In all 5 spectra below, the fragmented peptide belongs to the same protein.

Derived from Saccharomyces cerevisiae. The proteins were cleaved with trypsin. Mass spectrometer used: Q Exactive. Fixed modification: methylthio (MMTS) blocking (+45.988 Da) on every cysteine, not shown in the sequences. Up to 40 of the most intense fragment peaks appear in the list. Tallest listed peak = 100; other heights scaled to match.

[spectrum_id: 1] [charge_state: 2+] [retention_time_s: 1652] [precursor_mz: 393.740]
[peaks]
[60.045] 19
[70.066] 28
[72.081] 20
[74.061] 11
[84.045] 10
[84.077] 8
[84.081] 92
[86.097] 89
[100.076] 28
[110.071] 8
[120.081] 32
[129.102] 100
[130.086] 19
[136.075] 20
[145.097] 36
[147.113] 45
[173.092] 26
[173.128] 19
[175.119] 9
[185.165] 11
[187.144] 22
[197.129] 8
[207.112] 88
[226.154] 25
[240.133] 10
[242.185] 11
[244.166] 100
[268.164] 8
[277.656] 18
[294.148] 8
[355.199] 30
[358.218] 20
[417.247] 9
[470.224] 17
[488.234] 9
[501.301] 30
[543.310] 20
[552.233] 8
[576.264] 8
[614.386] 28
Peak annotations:
y1-H2O 129.102
y2 244.166
imm. K-NH3 84.081
imm. L/I 86.097
y1 147.113
a2 145.097
y3-H2O 355.199
y4 501.301
imm. P 70.066
y5 614.386
b2 173.092
y2-H2O 226.154
b5 543.310
y6^2+ 358.218
y1-NH3 130.086
int. LK 242.185
imm. T 74.061
imm. E-H2O 84.045
b3-H2O 268.164
Candidate peptides:
1. ATLKEPK (prob. 0.99)

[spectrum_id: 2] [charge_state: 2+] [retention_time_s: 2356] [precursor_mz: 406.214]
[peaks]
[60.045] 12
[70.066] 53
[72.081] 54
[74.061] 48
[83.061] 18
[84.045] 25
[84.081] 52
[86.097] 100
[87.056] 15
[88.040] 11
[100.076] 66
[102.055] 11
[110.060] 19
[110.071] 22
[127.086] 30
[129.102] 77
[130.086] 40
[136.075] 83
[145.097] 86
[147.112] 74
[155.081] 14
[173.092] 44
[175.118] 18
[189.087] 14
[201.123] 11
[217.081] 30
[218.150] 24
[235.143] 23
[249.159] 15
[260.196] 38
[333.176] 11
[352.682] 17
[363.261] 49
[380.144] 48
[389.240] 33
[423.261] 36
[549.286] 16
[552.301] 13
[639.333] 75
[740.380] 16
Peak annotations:
imm. L/I 86.097
a2 145.097
imm. Y 136.075
y1-H2O 129.102
y5 639.333
y1 147.112
imm. K-NH3 84.081
imm. T 74.061
int. SEY 380.144
b2 173.092
y1-NH3 130.086
y2 260.196
y3 423.261
int. SE 217.081
imm. E-H2O 84.045
y6 740.380
b2-H2O 155.081
int. TS 189.087
y4 552.301
imm. S 60.045
imm. E 102.055
Candidate peptides:
1. ATSEYLK (prob. 0.99)

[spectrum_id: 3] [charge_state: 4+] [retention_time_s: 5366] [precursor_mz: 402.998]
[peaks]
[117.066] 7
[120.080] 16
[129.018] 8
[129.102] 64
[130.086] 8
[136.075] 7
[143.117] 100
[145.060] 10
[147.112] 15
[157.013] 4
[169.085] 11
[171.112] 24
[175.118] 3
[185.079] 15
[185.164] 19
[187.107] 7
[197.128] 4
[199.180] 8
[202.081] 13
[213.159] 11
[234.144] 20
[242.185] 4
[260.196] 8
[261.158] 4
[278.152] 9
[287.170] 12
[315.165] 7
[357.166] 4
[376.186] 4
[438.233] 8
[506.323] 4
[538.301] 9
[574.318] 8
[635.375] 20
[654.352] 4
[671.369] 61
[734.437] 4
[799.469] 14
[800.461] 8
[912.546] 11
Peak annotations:
a2 143.117
y1-H2O 129.102
y6 671.369
b2 171.112
y2 234.144
int. IV-CO 185.164
y1 147.112
y7 799.469
int. SGG 202.081
a4 287.170
y8 912.546
int. IV 213.159
int. SG 145.060
y1-NH3 130.086
int. PPKD 438.233
y5 574.318
b4 315.165
int. SG-CO 117.066
int. IK 242.185
Candidate peptides:
1. GLSGGIIVIKPPKDSK (prob. 0.99)

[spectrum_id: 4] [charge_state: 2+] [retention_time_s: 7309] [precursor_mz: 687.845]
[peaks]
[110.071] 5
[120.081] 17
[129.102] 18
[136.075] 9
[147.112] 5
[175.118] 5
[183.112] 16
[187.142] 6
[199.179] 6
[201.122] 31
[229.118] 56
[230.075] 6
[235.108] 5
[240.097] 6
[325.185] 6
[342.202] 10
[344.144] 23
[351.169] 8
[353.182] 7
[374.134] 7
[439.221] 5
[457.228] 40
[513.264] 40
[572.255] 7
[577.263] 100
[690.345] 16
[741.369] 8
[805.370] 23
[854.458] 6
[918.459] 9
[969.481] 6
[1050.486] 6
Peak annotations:
y5 577.263
b2 229.118
y5-CH4SO 513.264
b4 457.228
a2 201.122
int. DLD 344.144
y7 805.370
y1-H2O 129.102
y6 690.345
b3 342.202
y8 918.459
y3 351.169
y8-CH4SO 854.458
y9-CH4SO 969.481
b4-H2O 439.221
y1 147.112
Candidate peptides:
1. LDLDLDIPEM(+15.99)GK (prob. 0.99)

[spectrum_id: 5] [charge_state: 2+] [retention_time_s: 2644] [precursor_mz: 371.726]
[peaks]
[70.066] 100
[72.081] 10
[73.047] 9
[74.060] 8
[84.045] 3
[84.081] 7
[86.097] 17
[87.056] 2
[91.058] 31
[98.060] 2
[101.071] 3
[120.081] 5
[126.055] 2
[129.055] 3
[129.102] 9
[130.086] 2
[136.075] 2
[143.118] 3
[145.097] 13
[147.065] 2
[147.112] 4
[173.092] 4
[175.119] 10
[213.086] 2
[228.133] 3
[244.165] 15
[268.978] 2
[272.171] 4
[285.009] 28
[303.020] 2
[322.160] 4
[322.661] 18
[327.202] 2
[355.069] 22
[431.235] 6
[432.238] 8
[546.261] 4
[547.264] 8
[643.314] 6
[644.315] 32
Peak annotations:
imm. P 70.066
imm. L/I 86.097
y2 244.165
a2 145.097
imm. V 72.081
y1-H2O 129.102
a1 74.060
imm. K-NH3 84.081
b2 173.092
y1 147.112
int. NL 228.133
imm. N 87.056
int. NLV 327.202
y1-NH3 130.086
Candidate peptides:
1. TANLVPK (prob. 0.95)

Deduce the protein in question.
Glutamate synthase [NADH] (GLT1, Q12680).